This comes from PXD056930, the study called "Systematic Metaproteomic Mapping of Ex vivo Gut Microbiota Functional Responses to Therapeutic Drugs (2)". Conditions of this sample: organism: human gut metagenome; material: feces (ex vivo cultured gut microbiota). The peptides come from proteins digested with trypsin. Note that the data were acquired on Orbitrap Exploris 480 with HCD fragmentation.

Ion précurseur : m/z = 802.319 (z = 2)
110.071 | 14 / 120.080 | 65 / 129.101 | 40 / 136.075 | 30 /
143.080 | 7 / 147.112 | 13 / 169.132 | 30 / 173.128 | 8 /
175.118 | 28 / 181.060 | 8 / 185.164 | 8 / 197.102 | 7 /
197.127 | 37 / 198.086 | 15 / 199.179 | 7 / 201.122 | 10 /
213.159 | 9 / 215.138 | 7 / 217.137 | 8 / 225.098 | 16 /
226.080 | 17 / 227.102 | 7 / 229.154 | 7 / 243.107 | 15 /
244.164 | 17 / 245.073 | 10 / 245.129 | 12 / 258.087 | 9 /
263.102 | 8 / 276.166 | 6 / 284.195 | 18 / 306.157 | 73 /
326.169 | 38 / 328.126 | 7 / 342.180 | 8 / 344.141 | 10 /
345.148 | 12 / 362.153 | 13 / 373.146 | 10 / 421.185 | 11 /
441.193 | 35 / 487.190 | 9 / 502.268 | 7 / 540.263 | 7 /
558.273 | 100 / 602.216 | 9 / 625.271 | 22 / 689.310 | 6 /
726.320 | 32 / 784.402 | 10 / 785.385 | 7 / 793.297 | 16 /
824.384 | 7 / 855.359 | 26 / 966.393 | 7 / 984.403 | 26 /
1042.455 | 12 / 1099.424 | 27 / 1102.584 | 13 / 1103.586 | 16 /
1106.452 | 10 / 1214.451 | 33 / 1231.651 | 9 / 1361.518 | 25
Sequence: QNFDDEETGFDMR (near certain)
Chemical formula: C66H94N18O27S | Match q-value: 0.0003 | Residues the ladder does not order: Q1-N2, G9-F10
Fragment ions:
Imm-F: 120.08
y1: 175.12
b2-18: 225.10
b2-17: 226.08
b2: 243.11
y2: 306.16
b3-17: 373.15
y3: 421.19
b4-18: 487.19
b5-18: 602.22
y5: 625.27
y6: 726.32
precursor-18^2: 793.30
y7: 855.36
y8-18: 966.39
y8: 984.40
y9: 1099.42
y10: 1214.45
y11: 1361.52